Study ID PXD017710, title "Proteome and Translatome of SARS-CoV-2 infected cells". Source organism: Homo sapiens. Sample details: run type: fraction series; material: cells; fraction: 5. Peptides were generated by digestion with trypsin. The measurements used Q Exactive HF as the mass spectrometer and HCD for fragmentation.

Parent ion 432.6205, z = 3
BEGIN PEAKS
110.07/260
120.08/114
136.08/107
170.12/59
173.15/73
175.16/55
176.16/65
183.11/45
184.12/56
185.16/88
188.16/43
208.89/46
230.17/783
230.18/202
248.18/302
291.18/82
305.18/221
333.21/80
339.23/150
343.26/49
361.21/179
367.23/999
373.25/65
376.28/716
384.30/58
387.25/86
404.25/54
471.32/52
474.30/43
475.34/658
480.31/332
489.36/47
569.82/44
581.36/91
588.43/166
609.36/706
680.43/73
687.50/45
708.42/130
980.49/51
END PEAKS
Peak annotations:
- 110.07: immonium H
- 184.12: b1++
- 230.17: whole tag
- 305.18: b3++
- 339.23: a1
- 367.23: b1
- 376.28: y1
- 475.34: y2
- 480.31: b2
- 581.36: a3
- 588.43: y3
- 609.36: b3
- 680.43: a4
- 687.50: y4
- 708.42: b4
Sequences that fit: {"[+229.1629]-HIEVIVK[+229.1629]": 0.99}
Mods: a TMT 6/10/11-plex tag on the N-terminus and a TMT 6/10/11-plex tag on K7 | Elemental formula: C55[13C]8H108N12[15N]2O14 | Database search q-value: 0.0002 | From protein: Sorting nexin-14 (SNX14, Q9Y5W7) | Organism: Homo sapiens | Order taken from the database: none